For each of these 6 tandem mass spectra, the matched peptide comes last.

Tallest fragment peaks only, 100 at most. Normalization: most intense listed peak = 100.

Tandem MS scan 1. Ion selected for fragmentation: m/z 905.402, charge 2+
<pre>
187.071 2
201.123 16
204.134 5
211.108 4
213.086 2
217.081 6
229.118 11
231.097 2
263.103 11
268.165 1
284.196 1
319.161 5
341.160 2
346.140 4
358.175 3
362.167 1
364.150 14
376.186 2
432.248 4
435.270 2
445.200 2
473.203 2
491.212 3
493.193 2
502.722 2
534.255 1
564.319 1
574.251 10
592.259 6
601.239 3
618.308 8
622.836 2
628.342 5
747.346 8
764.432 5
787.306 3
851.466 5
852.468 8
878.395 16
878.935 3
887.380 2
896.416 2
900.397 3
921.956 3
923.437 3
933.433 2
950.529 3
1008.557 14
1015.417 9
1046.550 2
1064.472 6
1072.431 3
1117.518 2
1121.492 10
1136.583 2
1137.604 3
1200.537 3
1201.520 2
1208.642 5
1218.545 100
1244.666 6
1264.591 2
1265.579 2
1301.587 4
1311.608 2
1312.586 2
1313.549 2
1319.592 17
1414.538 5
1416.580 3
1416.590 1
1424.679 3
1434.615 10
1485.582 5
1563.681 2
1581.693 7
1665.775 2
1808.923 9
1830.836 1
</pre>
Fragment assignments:
- 204.13: y2
- 319.16: y3
- 432.25: y4
- 618.31: y6
- 747.35: y7
- 878.40: y8
- 1064.47: y9
- 1121.49: y10
- 1218.55: y11
- 1319.59: y12
- 1434.62: y13
- 1581.69: y14
- 229.12: b2
- 376.19: b3
- 491.21: b4
- 592.26: b5
- 1200.54: y11-H2O
- 1201.52: y11-NH3
- 1301.59: y12-H2O
- 1563.68: y14-H2O
- 211.11: b2-H2O
- 358.18: b3-H2O
- 473.20: b4-H2O
- 574.25: b5-H2O
- 201.12: a2
- 187.07: internal EG
- 217.08: internal DT
- 263.10: internal FD
- 341.16: internal PGW
- 346.14: internal FDT-H2O
- 364.15: internal FDT
- 601.24: internal PGWME
Peptide: EVFDTPGWMEGELDGK
Certainty: confident, 99%
Alternative assignments: none found
Matched intensity: 67% | Bonds covered: 12 of 15 | Precursor neutral mass: 1808.789 Da

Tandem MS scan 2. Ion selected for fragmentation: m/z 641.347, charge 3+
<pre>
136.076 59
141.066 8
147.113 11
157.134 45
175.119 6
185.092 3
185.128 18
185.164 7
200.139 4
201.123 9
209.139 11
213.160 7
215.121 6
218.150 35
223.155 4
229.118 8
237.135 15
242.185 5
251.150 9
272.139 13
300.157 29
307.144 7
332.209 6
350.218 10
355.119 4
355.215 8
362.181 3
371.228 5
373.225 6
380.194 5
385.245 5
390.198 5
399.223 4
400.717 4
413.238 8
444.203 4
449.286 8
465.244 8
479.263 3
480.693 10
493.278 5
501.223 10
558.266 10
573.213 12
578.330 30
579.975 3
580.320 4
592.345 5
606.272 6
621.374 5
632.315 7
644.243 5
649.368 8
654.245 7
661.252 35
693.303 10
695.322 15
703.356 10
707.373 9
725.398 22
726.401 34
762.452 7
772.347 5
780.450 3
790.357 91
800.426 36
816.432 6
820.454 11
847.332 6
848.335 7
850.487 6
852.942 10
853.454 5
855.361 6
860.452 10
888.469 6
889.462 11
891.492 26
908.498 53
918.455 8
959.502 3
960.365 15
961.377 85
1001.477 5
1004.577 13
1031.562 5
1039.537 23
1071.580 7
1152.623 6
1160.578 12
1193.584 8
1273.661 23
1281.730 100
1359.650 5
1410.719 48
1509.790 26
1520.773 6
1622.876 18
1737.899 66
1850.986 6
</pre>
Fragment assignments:
- 147.11: y1
- 218.15: y2
- 390.20: y4
- 606.27: y6
- 693.30: y7
- 790.36: y8
- 918.46: y9
- 1160.58: y11
- 1273.66: y12
- 1410.72: y13
- 1509.79: y14
- 1622.88: y15
- 1737.90: y16
- 579.98: y16+++
- 1850.99: y17
- 185.13: b2
- 300.16: b3
- 413.24: b4
- 649.37: b6
- 762.45: b7
- 891.49: b8
- 1004.58: b9
- 852.94: b16++
- 888.47: b17++
- 200.14: y2-H2O
- 201.12: y2-NH3
- 772.35: y8-H2O
- 860.45: y16-H2O++
- 157.13: a2
- 385.25: a4
- 621.37: a6
- 350.22: internal LVH
- 362.18: internal HLE-H2O
- 371.23: internal EIK
- 380.19: internal HLE
- 465.24: internal DLVH
- 479.26: internal VHLE
- 493.28: internal HLEI
- 573.21: internal PSSEGD
Peptide: ALDLVHLEIKPSSEGDAK
Certainty: confident, 99%
Alternative assignments: none found
Matched intensity: 43% | Bonds covered: 15 of 17 | Precursor neutral mass: 1921.019 Da

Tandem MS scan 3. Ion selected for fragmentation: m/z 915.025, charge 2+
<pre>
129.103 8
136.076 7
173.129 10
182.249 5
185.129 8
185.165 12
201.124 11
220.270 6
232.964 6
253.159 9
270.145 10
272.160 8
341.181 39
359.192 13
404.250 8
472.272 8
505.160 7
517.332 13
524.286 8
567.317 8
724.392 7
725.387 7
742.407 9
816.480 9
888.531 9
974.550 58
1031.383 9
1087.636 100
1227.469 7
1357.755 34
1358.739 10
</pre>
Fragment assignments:
- 404.25: y4
- 517.33: y5
- 816.48: y8
- 974.55: y10
- 1087.64: y11
- 1357.76: y14
- 201.12: b2
- 359.19: b4
- 472.27: b5
- 742.41: b8
- 129.10: y1-H2O
- 270.15: b3-H2O
- 341.18: b4-H2O
- 724.39: b8-H2O
- 725.39: b8-NH3
- 173.13: a2
- 185.13: internal AL
- 272.16: internal LSA
Peptide: SLSALGNVISALADLSLGK
Certainty: fairly confident, 90%
Alternative assignments: none found
Matched intensity: 78% | Bonds covered: 8 of 18 | Precursor neutral mass: 1828.035 Da

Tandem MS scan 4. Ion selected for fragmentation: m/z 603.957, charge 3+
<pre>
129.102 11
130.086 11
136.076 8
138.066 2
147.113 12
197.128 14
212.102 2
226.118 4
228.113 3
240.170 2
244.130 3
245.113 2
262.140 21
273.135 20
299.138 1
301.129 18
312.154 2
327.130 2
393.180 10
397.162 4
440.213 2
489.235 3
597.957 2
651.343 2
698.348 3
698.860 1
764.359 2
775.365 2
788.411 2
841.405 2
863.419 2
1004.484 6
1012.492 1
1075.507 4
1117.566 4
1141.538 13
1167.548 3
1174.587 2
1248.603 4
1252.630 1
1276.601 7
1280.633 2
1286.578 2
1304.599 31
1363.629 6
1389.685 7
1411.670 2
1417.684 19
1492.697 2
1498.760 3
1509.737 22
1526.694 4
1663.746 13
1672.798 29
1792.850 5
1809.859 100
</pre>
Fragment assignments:
- 147.11: y1
- 262.14: y2
- 393.18: y3
- 698.35: y12++
- 1509.74: y13
- 1672.80: y14
- 301.13: b2
- 1012.49: b9
- 1141.54: b10
- 1304.60: b11
- 1417.68: b12
- 1663.75: b14
- 129.10: y1-H2O
- 130.09: y1-NH3
- 244.13: y2-H2O
- 245.11: y2-NH3
- 489.24: y4-NH3
- 1492.70: y13-NH3
- 397.16: b3-H2O
- 273.14: a2
- 1276.60: a11
- 1389.69: a12
- 597.96: p-H2O+++
- 1809.86: p
- 136.08: imm Y
Peptide: HYNGGVLRDEYIMDK
Certainty: confident, 99%
Alternative assignments: none found
Matched intensity: 80% | Bonds covered: 9 of 14 | Precursor neutral mass: 1808.849 Da

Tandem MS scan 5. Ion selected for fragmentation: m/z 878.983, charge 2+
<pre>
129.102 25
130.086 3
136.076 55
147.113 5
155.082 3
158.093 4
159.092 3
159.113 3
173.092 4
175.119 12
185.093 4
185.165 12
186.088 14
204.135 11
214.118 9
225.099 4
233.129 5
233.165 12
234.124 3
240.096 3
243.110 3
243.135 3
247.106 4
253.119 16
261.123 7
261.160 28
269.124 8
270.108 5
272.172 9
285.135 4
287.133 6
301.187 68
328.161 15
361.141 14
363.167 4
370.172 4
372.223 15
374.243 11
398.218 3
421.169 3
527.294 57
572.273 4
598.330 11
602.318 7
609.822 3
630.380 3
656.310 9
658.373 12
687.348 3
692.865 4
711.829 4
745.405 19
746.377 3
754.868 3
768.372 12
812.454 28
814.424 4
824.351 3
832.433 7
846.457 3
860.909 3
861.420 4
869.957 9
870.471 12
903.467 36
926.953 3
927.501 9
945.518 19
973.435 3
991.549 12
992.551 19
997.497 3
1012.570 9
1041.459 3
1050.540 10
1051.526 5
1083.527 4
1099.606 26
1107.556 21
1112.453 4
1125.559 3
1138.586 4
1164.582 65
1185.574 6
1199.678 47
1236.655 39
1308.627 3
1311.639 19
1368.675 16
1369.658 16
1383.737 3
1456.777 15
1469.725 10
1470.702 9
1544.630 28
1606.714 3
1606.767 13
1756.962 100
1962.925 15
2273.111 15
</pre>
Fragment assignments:
- 147.11: y1
- 204.14: y2
- 301.19: y3
- 372.22: y4
- 602.32: y6
- 812.45: y8
- 1012.57: y10
- 1099.61: y11
- 1236.66: y12
- 1383.74: y13
- 261.16: b2
- 374.24: b3
- 658.37: b5
- 745.41: b6
- 832.43: b7
- 945.52: b8
- 1456.78: b13
- 129.10: y1-H2O
- 130.09: y1-NH3
- 398.22: y8-NH3++
- 609.82: y12-H2O++
- 814.42: b7-H2O
- 927.50: b8-H2O
- 233.17: a2
- 630.38: a5
- 870.47: p-NH3++
- 1756.96: p
Peptide: LFIFHSSLPITEAPGK
Certainty: confident, 99%
Alternative assignments: none found
Matched intensity: 39% | Bonds covered: 12 of 15 | Precursor neutral mass: 1755.951 Da

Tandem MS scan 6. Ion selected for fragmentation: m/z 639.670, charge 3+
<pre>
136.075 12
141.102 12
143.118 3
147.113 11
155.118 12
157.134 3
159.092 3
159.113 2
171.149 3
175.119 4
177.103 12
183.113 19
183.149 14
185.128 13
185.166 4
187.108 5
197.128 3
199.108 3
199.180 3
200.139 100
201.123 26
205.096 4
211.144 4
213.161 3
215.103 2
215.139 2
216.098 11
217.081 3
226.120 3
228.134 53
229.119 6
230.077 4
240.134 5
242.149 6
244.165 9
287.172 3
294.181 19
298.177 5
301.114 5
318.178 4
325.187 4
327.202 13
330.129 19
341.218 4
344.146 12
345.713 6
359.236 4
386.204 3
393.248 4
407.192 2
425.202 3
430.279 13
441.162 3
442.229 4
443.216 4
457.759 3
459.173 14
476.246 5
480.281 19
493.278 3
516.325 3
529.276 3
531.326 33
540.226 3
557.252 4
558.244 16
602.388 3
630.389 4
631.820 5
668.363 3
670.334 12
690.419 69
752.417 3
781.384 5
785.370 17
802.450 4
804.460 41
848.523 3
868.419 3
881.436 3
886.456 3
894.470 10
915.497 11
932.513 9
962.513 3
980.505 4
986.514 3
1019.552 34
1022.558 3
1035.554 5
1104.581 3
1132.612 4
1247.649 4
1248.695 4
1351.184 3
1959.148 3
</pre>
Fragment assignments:
- 147.11: y1
- 294.18: y2
- 393.25: y3
- 197.13: y3++
- 480.28: y4
- 690.42: y6
- 345.71: y6++
- 804.46: y7
- 932.51: y8
- 1019.55: y9
- 228.13: b2
- 327.20: b3
- 442.23: b4
- 557.25: b5
- 670.33: b6
- 785.37: b7
- 915.50: y8-NH3
- 457.76: y8-H2O++
- 425.20: b4-NH3
- 540.23: b5-NH3
- 200.14: a2
- 159.11: internal SV-CO
- 183.11: internal LS-H2O
- 183.15: internal PL-CO
- 185.17: internal IV-CO
- 187.11: internal SV
- 201.12: internal LS
- 211.14: internal PL
- 213.16: internal IV
- 215.10: internal VD
- 216.10: internal SQ
- 229.12: internal DL
- 298.18: internal PLS
- 325.19: internal NPL
- 330.13: internal VDD
- 344.15: internal DDL
- 443.22: internal IVDD
- 459.17: internal DDLD
Peptide: NIVDDLDLSQNPLSVFK
Certainty: confident, 99%
Alternative assignments: none found
Matched intensity: 66% | Bonds covered: 14 of 16 | Precursor neutral mass: 1915.988 Da

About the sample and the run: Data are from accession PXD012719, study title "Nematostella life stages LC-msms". The biological material was derived from Nematostella vectensis. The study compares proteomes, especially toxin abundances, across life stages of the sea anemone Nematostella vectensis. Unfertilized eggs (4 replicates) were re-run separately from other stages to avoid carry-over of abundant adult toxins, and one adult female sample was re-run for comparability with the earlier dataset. The peptides come from proteins digested with trypsin. Source instrument: Q Exactive. Fragment m/z values are singly charged equivalents where a charge could be assigned, and as recorded otherwise.